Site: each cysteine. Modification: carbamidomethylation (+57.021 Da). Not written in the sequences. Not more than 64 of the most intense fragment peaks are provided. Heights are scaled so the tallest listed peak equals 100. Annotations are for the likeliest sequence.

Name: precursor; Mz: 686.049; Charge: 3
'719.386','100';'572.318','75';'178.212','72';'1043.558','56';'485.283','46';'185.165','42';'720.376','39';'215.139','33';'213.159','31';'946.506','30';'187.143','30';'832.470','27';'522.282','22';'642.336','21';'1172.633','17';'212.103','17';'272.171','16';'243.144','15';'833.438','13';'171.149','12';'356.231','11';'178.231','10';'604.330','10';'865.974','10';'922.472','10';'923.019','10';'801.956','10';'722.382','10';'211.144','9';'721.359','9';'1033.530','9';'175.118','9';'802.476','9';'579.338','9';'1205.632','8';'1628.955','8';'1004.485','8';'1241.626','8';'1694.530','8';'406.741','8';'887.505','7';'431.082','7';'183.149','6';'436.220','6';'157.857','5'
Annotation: 175.12 y1 +R, 485.28 y4 +PVN, 243.14 y4^2, 572.32 y5 +S, 719.39 y6 +F, 832.47 y7 +L, 946.51 y8 +N, 1033.53 y9 +S, 213.16 b2 +LV, 604.33 b10-NH3^2, 185.17 a2, 356.23 internal LK(+114.04)
Rank 1: LVLK(+114.04)NLNNSNLFSPVNR [firm, 99%]
Modifications: a diglycine remnant of ubiquitin on K4
Calculated monoisotopic mass: 2055.1225 Da
Intensity explained: 44%
Bond coverage: 8 of 16
Source protein: Nuclear pore complex protein Nup98-Nup96 (NUP98, P52948)
Location: 600-616
Species: Homo sapiens
Neutral mass: 2055.125 Da

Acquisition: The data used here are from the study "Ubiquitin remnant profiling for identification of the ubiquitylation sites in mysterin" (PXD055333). Organism(s): Homo sapiens. Conditions of this sample: strain: HEK293T; material: cells; extract: K-ε-GG ubiquitin remnant peptide enrichment. Proteolysis: trypsin. Spectra were recorded on Orbitrap Fusion Lumos using HCD fragmentation.